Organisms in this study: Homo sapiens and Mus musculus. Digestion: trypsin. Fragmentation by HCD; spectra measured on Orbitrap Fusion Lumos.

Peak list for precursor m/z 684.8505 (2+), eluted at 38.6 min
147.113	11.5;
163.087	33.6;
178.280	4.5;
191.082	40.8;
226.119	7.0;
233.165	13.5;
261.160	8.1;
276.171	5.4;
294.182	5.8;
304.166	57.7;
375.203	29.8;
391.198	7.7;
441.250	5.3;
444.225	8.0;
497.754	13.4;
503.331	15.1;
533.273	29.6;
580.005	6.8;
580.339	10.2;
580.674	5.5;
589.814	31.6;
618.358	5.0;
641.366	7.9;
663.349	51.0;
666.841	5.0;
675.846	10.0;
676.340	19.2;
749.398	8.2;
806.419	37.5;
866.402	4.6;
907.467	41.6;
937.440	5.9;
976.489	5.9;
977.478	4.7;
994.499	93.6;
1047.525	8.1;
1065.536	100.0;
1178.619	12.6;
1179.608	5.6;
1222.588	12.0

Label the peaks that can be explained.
[(1065.536, "y10+"), (994.499, "y9+"), (304.166, "b2+"), (907.467, "y8+"), (191.082, "b1+"), (806.419, "y7+"), (163.087, "a1+"), (589.814, "y11++"), (375.203, "b3+"), (533.273, "y10++"), (676.340, "parent-NH3++"), (503.331, "y4+"), (497.754, "y9++"), (1178.619, "y11+"), (1222.588, "b11+"), (147.113, "y1+"), (675.846, "parent-H2O++"), (749.398, "y6+"), (1047.525, "y10-H2O+"), (444.225, "b4-H2O+"), (976.489, "y9-H2O+"), (276.171, "a2+"), (618.358, "y5+"), (977.478, "y9-NH3+")]

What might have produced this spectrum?
(carb)-FIASTGMDRSLK
Conf.: highly likely